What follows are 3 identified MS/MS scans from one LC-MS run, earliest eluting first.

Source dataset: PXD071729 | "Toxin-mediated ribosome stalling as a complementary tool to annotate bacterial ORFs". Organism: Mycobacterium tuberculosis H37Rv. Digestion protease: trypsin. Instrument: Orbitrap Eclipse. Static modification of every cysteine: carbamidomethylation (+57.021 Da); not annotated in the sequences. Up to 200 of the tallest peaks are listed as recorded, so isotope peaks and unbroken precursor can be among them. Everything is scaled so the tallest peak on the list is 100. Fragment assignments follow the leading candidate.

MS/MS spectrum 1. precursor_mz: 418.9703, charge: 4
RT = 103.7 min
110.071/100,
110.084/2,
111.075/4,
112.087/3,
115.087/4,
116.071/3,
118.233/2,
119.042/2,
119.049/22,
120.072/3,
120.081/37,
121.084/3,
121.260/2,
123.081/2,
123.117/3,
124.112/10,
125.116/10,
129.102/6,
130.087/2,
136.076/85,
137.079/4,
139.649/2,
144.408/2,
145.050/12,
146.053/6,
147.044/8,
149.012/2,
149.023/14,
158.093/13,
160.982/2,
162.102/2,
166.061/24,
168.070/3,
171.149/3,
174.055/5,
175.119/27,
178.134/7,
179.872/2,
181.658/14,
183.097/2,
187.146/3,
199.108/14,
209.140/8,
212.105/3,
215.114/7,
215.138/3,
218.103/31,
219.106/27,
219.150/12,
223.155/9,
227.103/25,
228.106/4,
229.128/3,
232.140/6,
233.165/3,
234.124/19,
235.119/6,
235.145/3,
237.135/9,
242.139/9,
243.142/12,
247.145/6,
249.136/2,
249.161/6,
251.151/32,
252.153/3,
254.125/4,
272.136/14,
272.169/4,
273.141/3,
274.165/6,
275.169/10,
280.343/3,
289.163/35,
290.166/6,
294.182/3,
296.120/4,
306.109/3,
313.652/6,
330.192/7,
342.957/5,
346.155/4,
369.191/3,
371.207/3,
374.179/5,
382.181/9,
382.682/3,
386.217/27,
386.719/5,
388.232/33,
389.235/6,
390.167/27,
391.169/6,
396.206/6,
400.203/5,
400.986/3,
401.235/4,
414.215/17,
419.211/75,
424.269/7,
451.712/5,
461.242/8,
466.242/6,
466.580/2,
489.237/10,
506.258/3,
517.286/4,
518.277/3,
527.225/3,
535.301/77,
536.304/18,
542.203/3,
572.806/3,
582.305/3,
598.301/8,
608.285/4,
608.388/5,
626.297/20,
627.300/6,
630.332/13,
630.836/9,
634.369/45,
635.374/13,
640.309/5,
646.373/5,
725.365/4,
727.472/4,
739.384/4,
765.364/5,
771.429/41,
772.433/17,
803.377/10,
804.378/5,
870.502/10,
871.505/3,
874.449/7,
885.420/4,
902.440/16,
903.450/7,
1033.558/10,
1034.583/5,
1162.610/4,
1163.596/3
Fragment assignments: 175.119 is y1 +R, 232.140 is y2 +G, 289.163 is y3 +G, 388.232 is y4 +V, 535.301 is y5 +F, 634.369 is y6 +V, 771.429 is y7 +H, 386.217 is y7^2, 870.502 is y8 +V, 1033.558 is y9 +Y, 517.286 is y9^2, 1162.610 is y10 +E, 630.332 is y11^2 +P, 466.242 is y12^3 +H, 414.215 is b3 +YIH, 640.309 is b5 +PE, 803.377 is b6 +Y, 902.440 is b7 +V, 158.093 is y1-17, 215.114 is y2-17, 272.136 is y3-17, 371.207 is y4-17, 518.277 is y5-17, 572.806 is y10-18^2, 396.206 is b3-18, 249.161 is a2, 874.449 is a7, 199.108 is internal PE-28, 209.140 is internal VH-28, 219.150 is internal VF-28, 223.155 is internal IH-28, 227.103 is internal PE, 235.119 is internal HP, 237.135 is internal VH, 247.145 is internal VF, 251.151 is internal IH, 390.167 is internal PEY, 489.237 is internal PEYV, 527.225 is internal HPEY, 626.297 is internal PEYVH, 725.365 is internal PEYVHV, 110.071 is imm. H, 112.087 is imm. R-17, 120.081 is imm. F, 136.076 is imm. Y, 111.075 is imm. H 13C, 121.084 is imm. F 13C, 137.079 is imm. Y 13C, 228.106 is internal PE 13C, 252.153 is internal IH 13C, 273.141 is y3-17 13C, 290.166 is y3 13C, 386.719 is y7^2 13C, 389.235 is y4 13C, 391.169 is internal PEY 13C, 466.580 is y12^3 13C, 536.304 is y5 13C, 627.300 is internal PEYVH 13C, 630.836 is y11^2 13C, 635.374 is y6 13C, 772.433 is y7 13C, 804.378 is b6 13C, 871.505 is y8 13C, 903.450 is b7 13C
Peptide matches: {"YIHPEYVHVFVGGR": "almost certain, 99%"}
Chemical formula: C80H113N21O19 | Protein's organism: Mycobacterium tuberculosis | Measured neutral mass: 1671.852 Da

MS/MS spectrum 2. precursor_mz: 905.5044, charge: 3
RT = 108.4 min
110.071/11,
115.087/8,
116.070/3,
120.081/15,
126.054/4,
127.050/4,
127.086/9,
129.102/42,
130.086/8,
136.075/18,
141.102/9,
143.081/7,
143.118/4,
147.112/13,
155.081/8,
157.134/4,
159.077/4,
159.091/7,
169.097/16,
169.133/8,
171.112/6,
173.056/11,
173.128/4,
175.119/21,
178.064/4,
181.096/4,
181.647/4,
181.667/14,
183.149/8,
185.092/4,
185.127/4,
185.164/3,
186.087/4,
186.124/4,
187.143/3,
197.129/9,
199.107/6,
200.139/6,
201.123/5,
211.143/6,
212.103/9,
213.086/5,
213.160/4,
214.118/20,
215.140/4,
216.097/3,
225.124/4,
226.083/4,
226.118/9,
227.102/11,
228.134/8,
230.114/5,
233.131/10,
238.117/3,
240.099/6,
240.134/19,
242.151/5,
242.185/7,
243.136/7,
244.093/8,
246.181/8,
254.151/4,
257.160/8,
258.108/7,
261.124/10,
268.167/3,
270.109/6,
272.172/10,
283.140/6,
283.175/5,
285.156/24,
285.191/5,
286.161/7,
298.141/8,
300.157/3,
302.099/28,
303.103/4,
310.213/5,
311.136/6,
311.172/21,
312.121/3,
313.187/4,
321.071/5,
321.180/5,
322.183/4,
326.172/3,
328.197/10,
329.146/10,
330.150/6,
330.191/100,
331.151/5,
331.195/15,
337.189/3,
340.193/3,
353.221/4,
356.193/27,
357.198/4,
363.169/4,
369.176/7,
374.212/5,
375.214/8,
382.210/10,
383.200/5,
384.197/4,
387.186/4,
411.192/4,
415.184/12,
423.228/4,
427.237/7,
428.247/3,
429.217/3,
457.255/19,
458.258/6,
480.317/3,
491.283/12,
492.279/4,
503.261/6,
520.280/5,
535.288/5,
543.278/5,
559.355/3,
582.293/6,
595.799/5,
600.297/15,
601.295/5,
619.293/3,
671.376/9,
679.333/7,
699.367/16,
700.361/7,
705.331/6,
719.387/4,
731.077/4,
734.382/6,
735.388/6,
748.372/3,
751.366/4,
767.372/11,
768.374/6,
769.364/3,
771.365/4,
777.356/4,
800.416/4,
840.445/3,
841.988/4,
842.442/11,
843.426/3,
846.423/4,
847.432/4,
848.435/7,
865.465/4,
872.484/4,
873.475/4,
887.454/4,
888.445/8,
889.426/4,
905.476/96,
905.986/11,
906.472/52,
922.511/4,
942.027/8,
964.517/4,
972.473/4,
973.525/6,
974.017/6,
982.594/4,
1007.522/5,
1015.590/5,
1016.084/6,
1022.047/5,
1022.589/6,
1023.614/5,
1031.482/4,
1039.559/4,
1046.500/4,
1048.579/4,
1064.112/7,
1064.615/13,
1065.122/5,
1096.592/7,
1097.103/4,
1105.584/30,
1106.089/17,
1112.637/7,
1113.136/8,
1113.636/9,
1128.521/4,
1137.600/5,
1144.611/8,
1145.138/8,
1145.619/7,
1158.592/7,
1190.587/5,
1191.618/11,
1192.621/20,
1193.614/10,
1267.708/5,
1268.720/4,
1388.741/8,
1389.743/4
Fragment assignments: 147.112 is y1 +K, 246.181 is y2 +V, 982.594 is y10, 143.081 is b2 +AA, 214.118 is b3 +A, 285.156 is b4 +A, 356.193 is b5 +A, 129.102 is y1-18, 130.086 is y1-17, 428.247 is y4-18, 115.087 is a2, 186.124 is a3, 257.160 is a4, 328.197 is a5, 286.161 is b4 13C, 357.198 is b5 13C
Peptide matches: {"AAAAAAPPPLDVM[Oxidation]AALREPGIGVIAEVK": "highly likely, 90%"}
Chemical formula: C121H204N32O36S | Protein's organism: Mycobacterium tuberculosis | Measured neutral mass: 2713.491 Da

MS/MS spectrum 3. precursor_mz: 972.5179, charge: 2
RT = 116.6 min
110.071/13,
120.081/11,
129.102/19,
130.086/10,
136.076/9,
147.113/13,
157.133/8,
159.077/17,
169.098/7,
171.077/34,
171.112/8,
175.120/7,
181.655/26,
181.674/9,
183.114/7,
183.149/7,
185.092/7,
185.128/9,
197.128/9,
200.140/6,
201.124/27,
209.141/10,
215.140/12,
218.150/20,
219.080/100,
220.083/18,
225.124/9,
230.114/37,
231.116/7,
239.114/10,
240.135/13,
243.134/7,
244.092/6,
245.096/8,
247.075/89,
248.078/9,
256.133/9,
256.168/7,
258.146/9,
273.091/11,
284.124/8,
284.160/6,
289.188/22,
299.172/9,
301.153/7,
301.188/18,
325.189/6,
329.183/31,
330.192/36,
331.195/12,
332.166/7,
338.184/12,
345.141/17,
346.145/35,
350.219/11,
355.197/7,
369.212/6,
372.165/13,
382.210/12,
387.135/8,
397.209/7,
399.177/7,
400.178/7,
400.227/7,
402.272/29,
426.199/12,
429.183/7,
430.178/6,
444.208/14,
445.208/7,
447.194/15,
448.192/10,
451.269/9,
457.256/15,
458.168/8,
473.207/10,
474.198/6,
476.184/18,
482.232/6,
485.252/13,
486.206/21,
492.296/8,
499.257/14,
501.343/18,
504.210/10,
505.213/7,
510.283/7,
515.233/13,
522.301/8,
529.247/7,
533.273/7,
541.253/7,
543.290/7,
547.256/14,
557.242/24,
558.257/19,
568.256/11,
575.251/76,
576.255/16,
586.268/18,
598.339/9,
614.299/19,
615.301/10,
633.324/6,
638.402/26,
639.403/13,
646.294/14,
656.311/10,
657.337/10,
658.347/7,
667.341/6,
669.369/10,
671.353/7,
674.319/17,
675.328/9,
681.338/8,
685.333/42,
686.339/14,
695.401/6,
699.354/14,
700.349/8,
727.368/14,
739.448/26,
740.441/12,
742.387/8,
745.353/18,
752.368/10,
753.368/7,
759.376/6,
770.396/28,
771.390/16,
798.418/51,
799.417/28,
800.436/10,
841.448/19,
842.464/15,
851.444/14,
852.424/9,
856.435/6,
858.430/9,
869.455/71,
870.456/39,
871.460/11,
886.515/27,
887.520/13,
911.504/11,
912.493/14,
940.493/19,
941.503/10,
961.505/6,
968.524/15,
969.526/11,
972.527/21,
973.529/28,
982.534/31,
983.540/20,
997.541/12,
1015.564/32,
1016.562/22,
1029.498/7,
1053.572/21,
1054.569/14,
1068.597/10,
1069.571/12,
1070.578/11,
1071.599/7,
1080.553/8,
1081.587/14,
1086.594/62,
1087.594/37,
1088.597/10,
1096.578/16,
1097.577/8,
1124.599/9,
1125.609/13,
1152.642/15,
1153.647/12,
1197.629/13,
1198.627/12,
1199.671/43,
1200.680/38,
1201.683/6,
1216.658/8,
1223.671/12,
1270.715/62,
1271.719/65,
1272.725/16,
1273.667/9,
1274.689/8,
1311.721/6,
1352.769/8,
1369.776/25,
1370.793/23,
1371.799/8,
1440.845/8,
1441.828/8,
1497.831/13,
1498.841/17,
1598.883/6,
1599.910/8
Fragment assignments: 147.113 is y1 +K, 218.150 is y2 +A, 289.188 is y3 +A, 402.272 is y4 +I, 501.343 is y5 +V, 638.402 is y6 +H, 739.448 is y7 +T, 886.515 is y8 +F, 1015.564 is y9 +E, 1086.594 is y10 +A, 1199.671 is y11 +L, 1270.715 is y12 +A, 1369.776 is y13 +V, 1497.831 is y15 +GA, 1598.883 is y16 +T, 247.075 is b2 +DM, 346.145 is b3 +V, 447.194 is b4 +T, 504.210 is b5 +G, 575.251 is b6 +A, 674.319 is b7 +V, 745.353 is b8 +A, 858.430 is b9 +L, 129.102 is y1-18, 130.086 is y1-17, 200.140 is y2-18, 201.124 is y2-17, 997.541 is y9-18, 1068.597 is y10-18, 1069.571 is y10-17, 1352.769 is y13-17, 429.183 is b4-18, 486.206 is b5-18, 557.242 is b6-18, 656.311 is b7-18, 219.080 is a2, 547.256 is a6, 157.133 is internal AL-28, 159.077 is internal TG, 171.112 is internal AV, 185.128 is internal AL, 230.114 is internal TGA, 231.116 is internal MV, 239.114 is internal TH, 240.135 is internal VTG-18, 256.168 is internal ALA, 258.146 is internal VTG, 299.172 is internal GAVA, 329.183 is internal VTGA, 332.166 is internal MVT, 338.184 is internal THV, 350.219 is internal HVI, 451.269 is internal THVI, 485.252 is internal FTHV, 110.071 is imm. H, 120.081 is imm. F, 220.083 is a2 13C, 248.078 is b2 13C, 505.213 is b5 13C, 576.255 is b6 13C, 639.403 is y6 13C, 675.328 is b7 13C, 887.520 is y8 13C, 1016.562 is y9 13C, 1070.578 is y10-17 13C, 1087.594 is y10 13C, 1088.597 is y10 13C2, 1200.680 is y11 13C, 1201.683 is y11 13C2, 1271.719 is y12 13C, 1272.725 is y12 13C2, 1498.841 is y15 13C
Peptide matches: {"DMVTGAVALAEFTHVIAAK": "almost certain, 99%"}
Chemical formula: C87H142N22O26S | Protein's organism: Mycobacterium tuberculosis | Measured neutral mass: 1943.021 Da